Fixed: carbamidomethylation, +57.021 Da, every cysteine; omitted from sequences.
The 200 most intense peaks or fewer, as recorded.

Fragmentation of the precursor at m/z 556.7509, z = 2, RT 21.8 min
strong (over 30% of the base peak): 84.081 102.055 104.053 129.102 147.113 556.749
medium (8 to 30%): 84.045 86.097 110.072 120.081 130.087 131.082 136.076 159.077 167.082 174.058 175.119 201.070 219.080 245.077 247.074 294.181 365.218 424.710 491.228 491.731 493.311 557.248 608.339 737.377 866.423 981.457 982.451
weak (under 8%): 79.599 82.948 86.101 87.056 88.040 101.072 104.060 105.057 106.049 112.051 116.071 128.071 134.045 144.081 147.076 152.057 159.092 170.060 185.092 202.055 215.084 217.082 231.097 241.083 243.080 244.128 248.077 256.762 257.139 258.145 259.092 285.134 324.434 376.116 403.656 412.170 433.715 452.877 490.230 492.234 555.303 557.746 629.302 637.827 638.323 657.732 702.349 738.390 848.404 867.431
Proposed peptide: MDEEDKAFK (99%)
PTMs: none
Calculated mass: 1111.4856 Da
From protein: Translation machinery-associated protein 7 (TMA7, Q9Y2S6)
Observed mass: 1111.487 Da
Annotation: {"104.053": "imm(M)", "129.102": "y1-H2O", "556.749": "p 2+", "147.113": "y1", "84.081": "imm(K-NH3)", "102.055": "imm(E)", "247.074": "b2", "981.457": "y8", "866.423": "y7", "557.248": "p 2+ isotope", "130.087": "y1-NH3", "219.080": "a2", "424.710": "y7-H2O 2+", "491.228": "y8 2+", "491.731": "y8 2+ isotope", "245.077": "internal DE", "84.045": "imm(E-H2O)", "120.081": "imm(F)", "294.181": "y2", "737.377": "y6", "493.311": "y4", "365.218": "y3", "608.339": "y5", "867.431": "y7 isotope", "259.092": "internal EE", "231.097": "internal EE-CO", "217.082": "internal DE-CO", "244.128": "internal DK", "376.116": "b3", "433.715": "y7 2+", "492.234": "y8 2+ 2nd isotope", "557.746": "p 2+ 2nd isotope", "241.083": "internal EE-H2O", "88.040": "imm(D)", "248.077": "b2 isotope", "105.057": "imm(M) isotope"}

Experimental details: Derived from Homo sapiens. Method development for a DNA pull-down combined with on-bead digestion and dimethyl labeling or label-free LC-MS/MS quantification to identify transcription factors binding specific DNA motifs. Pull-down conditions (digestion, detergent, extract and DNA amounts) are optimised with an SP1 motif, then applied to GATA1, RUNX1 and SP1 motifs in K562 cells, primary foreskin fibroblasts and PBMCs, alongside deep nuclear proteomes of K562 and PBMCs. The sample: material: peripheral blood mononuclear cell nuclear extract; treatment: none (nuclear proteome); extract: nuclear extract, FASP digest; method: label-free, SAX fractionation; fraction: SAX pH 3. Fragmentation | HCD.